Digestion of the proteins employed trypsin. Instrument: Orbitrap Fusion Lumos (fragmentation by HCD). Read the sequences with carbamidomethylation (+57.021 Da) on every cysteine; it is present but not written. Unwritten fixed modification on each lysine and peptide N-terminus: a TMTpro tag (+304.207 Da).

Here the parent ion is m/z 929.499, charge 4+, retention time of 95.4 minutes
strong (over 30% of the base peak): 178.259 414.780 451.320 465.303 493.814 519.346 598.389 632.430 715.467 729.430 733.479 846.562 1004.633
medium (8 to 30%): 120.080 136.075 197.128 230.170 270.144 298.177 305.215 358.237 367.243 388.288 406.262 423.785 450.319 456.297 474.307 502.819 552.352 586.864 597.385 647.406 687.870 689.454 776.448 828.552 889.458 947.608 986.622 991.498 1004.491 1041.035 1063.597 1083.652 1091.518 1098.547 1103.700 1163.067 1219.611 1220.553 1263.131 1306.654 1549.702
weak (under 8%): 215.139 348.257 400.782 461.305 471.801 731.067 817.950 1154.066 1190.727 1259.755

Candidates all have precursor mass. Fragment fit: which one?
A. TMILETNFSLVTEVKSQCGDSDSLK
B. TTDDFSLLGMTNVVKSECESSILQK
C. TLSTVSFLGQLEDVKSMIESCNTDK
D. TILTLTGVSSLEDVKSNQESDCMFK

D fits best.

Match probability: 0.99
Labelled peaks: {"733.479": "b(4)", "451.320": "y(1)", "598.389": "y(2)", "632.430": "b(3)", "715.467": "b(4)-H2O", "846.562": "b(5)", "1004.633": "b(7)", "519.346": "b(2)", "729.430": "y(3)", "1091.518": "y(6)", "947.608": "b(6)", "889.458": "y(4)", "1163.067": "y(14)^2", "986.622": "b(7)-H2O", "1103.700": "b(8)", "305.215": "tag ion", "991.498": "y(11)^2", "828.552": "b(5)-H2O", "1083.652": "b(15)^2", "406.262": "b(1)", "1098.547": "y(13)^2", "776.448": "internal EDVK", "1041.035": "y(12)^2", "1220.553": "y(7)", "197.128": "internal LT-H2O", "1004.491": "y(5)", "1549.702": "y(10)", "1306.654": "y(17)^2", "1219.611": "y(15)^2", "1263.131": "y(16)^2", "120.080": "imm F", "647.406": "internal DVK", "1190.727": "b(9)", "1154.066": "y(14)-H2O^2", "215.139": "internal LT", "1259.755": "b(10)-H2O"}